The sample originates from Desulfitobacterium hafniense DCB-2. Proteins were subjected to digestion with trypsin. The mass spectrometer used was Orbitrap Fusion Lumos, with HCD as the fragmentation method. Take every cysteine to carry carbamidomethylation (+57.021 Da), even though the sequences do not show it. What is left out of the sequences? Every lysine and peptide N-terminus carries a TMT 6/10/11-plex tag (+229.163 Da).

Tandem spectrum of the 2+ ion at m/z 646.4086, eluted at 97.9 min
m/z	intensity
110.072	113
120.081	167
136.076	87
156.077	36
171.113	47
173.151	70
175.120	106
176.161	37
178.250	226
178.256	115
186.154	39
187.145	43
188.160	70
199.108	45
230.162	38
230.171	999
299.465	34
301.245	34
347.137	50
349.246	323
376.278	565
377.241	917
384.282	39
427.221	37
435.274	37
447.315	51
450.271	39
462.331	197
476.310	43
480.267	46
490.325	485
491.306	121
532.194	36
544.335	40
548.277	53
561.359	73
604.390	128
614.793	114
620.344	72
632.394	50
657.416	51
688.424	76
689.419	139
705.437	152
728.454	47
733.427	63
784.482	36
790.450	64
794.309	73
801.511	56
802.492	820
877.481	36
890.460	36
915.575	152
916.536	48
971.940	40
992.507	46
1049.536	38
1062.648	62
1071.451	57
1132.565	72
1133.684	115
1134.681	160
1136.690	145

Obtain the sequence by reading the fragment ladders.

For precursor m/z 646.4086 and charge 2+: neutral mass 1290.803 Da.

From the C-terminus, the y series, with water plus one proton (19.018) as its origin:
y1 376.278: +357.260 = K(+229.16)
y2 491.306: +115.028 = D
y3 604.390: +113.084 = L/I
y4 705.437: +101.047 = T
y5 802.492: +97.055 = P
y6 915.575: +113.083 = L/I
Delta mass, final y ion to intact peptide (MH+): 376.23 = F with the terminal +229.16

From the N-terminus, the b series, with one proton (1.007) as its origin:
b1 377.241: +376.234 = F with the terminal +229.16
b2 490.325: +113.084 = L/I
b4 688.424: +198.099 = possibly P + T
b5 801.511: +113.087 = L/I
b6 916.536: +115.025 = D
From the last b ion up to MH+ less water: 357.26 = K(+229.16)

The peptide that matches is FIPTLDK, with a calculated mass of 1290.795 Da. The steps do not tell L from I, so the letters chosen there are not shown by the ladders.

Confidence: secure
Peak assignments: 120.08 imm. F, 171.11 internal PT-CO, 199.11 internal PT, 230.17 whole tag, 349.25 a1+, 376.28 y1+, 377.24 b1+, 427.22 internal PTLD, 462.33 a2+, 490.33 b2+, 491.31 y2+, 604.39 y3+, 688.42 b4+, 705.44 y4+, 784.48 y5-H2O+, 801.51 b5+, 802.49 y5+, 915.58 y6+, 916.54 b6+